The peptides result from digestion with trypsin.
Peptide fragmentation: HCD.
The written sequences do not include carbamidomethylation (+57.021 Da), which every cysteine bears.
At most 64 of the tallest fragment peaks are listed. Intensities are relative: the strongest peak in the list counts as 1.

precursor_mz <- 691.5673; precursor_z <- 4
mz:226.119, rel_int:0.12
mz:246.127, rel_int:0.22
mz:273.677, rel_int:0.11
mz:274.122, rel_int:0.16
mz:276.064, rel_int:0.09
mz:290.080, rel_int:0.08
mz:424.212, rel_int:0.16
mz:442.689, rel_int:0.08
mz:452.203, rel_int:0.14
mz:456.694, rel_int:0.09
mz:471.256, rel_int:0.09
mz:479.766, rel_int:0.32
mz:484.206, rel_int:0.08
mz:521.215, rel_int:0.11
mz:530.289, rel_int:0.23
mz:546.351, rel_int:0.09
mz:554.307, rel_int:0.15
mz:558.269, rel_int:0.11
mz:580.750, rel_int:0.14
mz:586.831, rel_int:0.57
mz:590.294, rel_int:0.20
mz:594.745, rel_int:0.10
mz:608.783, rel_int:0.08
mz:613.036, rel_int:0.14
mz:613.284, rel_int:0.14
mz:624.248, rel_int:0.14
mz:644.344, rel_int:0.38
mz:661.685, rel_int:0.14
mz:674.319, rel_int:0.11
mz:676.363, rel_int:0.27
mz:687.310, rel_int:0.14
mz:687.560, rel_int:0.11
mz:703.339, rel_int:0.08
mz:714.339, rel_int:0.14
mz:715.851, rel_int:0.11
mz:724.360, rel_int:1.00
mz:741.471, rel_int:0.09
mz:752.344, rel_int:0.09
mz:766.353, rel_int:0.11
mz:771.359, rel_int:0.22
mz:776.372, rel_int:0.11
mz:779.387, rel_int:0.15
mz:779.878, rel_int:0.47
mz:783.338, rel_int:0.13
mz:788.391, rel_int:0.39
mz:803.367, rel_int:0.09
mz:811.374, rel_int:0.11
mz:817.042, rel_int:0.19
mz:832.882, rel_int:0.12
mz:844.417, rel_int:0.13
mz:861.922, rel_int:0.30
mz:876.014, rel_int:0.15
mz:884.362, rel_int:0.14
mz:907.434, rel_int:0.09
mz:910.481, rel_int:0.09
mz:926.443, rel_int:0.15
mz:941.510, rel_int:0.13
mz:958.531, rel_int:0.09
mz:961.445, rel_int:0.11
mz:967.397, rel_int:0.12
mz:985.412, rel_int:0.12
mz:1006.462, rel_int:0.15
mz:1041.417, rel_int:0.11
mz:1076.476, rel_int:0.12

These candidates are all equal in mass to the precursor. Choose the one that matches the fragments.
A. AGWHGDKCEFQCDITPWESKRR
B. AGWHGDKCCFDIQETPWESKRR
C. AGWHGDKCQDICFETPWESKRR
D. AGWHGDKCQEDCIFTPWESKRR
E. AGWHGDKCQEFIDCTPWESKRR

A
Count of matched b and y ions: 21 for A, 13 for B, 13 for C, 13 for D and 14 for E.

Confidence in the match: high
Labelled peaks: y4^2 = 273.677; internal CD = 276.064; internal CE = 290.080; a4 = 424.212; b4 = 452.203; b8^2 = 456.694; y7-NH3^2 = 471.256; y7^2 = 479.766; b9^2 = 521.215; y8^2 = 530.289; y4 = 546.351; y9^2 = 586.831; b10^2 = 594.745; y19^4 = 613.036; y19^4+i = 613.284; b6 = 624.248; y10^2 = 644.344; precursor-NH3^4 = 687.310; precursor-NH3^4+i = 687.560; y11-NH3^2 = 715.851; y11^2 = 724.360; b7 = 752.344; y18^3 = 771.359; y12-H2O^2 = 779.387; y12-NH3^2 = 779.878; y12^2 = 788.391; y19^3 = 817.042; y13^2 = 861.922; y14^2 = 926.443; y7-NH3 = 941.510; y7 = 958.531; y15^2 = 1006.462; b9 = 1041.417